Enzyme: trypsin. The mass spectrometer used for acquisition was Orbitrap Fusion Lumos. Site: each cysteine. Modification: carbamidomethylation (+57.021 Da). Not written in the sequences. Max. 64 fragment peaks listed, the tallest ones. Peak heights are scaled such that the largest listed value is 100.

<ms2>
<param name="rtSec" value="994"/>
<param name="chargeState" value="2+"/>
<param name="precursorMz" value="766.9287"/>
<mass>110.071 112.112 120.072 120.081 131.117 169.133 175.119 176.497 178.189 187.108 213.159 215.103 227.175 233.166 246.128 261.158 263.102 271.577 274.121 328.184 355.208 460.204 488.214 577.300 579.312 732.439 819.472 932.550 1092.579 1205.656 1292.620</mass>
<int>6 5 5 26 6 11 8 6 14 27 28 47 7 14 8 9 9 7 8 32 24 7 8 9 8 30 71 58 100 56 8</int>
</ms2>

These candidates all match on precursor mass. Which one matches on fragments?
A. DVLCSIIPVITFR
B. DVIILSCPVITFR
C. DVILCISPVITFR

DVILCISPVITFR, choice C.

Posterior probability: 99%
Assigned peaks: [(1092.579, "y9"), (819.472, "y7"), (932.550, "y8"), (1205.656, "y10"), (215.103, "b2"), (328.184, "b3"), (732.439, "y6"), (213.159, "internal VI"), (187.108, "a2"), (120.081, "Imm-F"), (274.121, "internal LC"), (175.119, "y1"), (246.128, "internal LC-28"), (227.175, "internal IL")]